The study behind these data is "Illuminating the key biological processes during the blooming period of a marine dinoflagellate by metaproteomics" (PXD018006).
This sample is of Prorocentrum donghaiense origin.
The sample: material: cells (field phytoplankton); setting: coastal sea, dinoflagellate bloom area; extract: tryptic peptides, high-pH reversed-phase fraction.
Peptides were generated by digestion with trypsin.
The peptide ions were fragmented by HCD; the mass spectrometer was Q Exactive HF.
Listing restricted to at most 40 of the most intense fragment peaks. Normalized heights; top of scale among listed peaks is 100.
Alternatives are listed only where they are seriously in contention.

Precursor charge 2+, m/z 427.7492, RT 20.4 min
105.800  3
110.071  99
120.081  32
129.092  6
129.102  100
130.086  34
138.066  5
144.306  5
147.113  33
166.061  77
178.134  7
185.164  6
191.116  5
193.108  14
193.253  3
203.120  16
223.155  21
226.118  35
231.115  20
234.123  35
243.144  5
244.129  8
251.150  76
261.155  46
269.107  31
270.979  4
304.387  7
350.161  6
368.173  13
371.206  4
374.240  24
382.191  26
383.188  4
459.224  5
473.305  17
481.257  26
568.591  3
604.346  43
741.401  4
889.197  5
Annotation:
* 110.071 = imm(H)
* 129.102 = y1-H2O
* 130.086 = y1-NH3
* 147.113 = y1
* 203.120 = internal MV-CO
* 223.155 = a2
* 231.115 = internal MV
* 243.144 = y2-H2O
* 244.129 = y2-NH3
* 251.150 = b2
* 261.155 = y2
* 269.107 = internal HM
* 368.173 = internal HMV
* 371.206 = y6²⁺
* 374.240 = y3
* 382.191 = b3
* 473.305 = y4
* 481.257 = b4
* 604.346 = y5
* 741.401 = y6
Match: IHMVLNK
Probability correct: 99%
Mods: none | Share of listed intensity explained: 71% | Bonds covered: 6 of 6 | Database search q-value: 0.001 | From protein: Calmodulin (PCOR1329_LOCUS58087, A0ABN9VKB1) | Observed mass: 853.484 Da